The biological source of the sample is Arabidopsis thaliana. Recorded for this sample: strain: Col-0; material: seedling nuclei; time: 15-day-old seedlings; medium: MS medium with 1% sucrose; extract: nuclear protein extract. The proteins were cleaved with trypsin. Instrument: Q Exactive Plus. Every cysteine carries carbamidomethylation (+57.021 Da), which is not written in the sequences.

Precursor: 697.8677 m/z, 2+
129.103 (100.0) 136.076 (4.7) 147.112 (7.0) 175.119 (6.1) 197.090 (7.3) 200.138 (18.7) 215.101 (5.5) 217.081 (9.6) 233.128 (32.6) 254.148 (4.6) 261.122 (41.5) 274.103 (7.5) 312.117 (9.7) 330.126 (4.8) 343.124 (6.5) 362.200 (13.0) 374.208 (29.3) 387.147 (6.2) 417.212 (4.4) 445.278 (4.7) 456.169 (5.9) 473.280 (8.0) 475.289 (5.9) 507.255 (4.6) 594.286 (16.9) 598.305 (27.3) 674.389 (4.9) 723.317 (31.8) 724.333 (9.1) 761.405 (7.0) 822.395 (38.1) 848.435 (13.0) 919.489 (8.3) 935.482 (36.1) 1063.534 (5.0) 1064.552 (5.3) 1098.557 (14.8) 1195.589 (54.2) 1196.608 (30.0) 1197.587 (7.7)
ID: AKPYLVESTSGSR [near certain]
PTMs: none | Elemental formula: C60H99N17O21 | Mass error: +0.5 ppm | Share of listed intensity explained: 44% | Measured neutral mass: 1393.721 Da
Ion assignments:
129.103 (100.0)(?) 136.076 (4.7)(immonium Y) 147.112 (7.0)(?) 175.119 (6.1)(y1+) 197.090 (7.3)(?) 200.138 (18.7)(b2+) 215.101 (5.5)(?) 217.081 (9.6)(?) 233.128 (32.6)(?) 254.148 (4.6)(?) 261.122 (41.5)(?) 274.103 (7.5)(?) 312.117 (9.7)(?) 330.126 (4.8)(?) 343.124 (6.5)(?) 362.200 (13.0)(?) 374.208 (29.3)(internal PYL) 387.147 (6.2)(?) 417.212 (4.4)(?) 445.278 (4.7)(?) 456.169 (5.9)(?) 473.280 (8.0)(internal PYLV) 475.289 (5.9)(?) 507.255 (4.6)(y5+) 594.286 (16.9)(y6+) 598.305 (27.3)(y11++) 674.389 (4.9)(?) 723.317 (31.8)(y7+) 724.333 (9.1)(?) 761.405 (7.0)(?) 822.395 (38.1)(y8+) 848.435 (13.0)(?) 919.489 (8.3)(?) 935.482 (36.1)(y9+) 1063.534 (5.0)(?) 1064.552 (5.3)(?) 1098.557 (14.8)(y10+) 1195.589 (54.2)(y11+) 1196.608 (30.0)(?) 1197.587 (7.7)(?)